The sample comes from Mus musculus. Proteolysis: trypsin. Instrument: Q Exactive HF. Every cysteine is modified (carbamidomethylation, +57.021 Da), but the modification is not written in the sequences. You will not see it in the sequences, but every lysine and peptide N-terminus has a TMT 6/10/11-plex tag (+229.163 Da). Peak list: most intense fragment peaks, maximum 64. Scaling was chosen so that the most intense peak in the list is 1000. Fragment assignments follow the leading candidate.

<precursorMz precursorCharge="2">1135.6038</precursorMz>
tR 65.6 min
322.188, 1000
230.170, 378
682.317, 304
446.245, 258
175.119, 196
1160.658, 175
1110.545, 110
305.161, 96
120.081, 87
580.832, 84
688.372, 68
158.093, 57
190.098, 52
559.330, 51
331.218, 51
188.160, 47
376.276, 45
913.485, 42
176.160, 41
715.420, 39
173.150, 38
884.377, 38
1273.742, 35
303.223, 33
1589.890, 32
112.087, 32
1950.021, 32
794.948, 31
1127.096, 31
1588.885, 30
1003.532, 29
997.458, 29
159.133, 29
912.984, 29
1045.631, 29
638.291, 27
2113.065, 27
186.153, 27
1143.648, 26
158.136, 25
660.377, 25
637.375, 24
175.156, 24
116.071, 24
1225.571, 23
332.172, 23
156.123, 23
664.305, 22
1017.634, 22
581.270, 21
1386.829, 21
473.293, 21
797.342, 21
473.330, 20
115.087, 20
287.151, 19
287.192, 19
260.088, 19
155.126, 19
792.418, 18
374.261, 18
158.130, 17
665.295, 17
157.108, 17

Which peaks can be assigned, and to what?
| m/z | ion |
|---|---|
| 112.09 | imm(R-NH3) |
| 120.08 | imm(F) |
| 157.11 | y1-H2O |
| 158.09 | y1-NH3 |
| 175.12 | y1 |
| 230.17 | cleaved tag |
| 260.09 | int. SGD |
| 303.22 | a1 |
| 305.16 | y2-NH3 |
| 322.19 | y2 |
| 331.22 | b1 |
| 446.25 | b2 |
| 473.29 | int. KD |
| 559.33 | b3 |
| 581.27 | y5 |
| 660.38 | a4 |
| 664.31 | y6-H2O |
| 665.30 | y6-NH3 |
| 682.32 | y6 |
| 688.37 | b4 |
| 715.42 | int. DLEK |
| 794.95 | b10 2+ |
| 797.34 | y7 |
| 884.38 | y8 |
| 912.98 | y14 2+ |
| 913.49 | y14 2+ iso1 |
| 997.46 | y9 |
| 1017.63 | a5 |
| 1045.63 | b5 |
| 1110.55 | y10 |
| 1127.10 | precursor-NH3 2+ |
| 1160.66 | b6 |
| 1225.57 | y11 |
| 1273.74 | b7 |
| 1386.83 | b8 |
| 1588.89 | b10 |
| 1589.89 | b10 iso1 |

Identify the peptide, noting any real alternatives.
TDLEKDIISDTSGDFR (prob. 0.99)

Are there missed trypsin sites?
1 altogether: after K5.

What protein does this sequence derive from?
Annexin A2 (Anxa2, P07356), residues 153 to 168.

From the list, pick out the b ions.
b1, b2, b3, b4, b5, b6, b7, b8 and b10.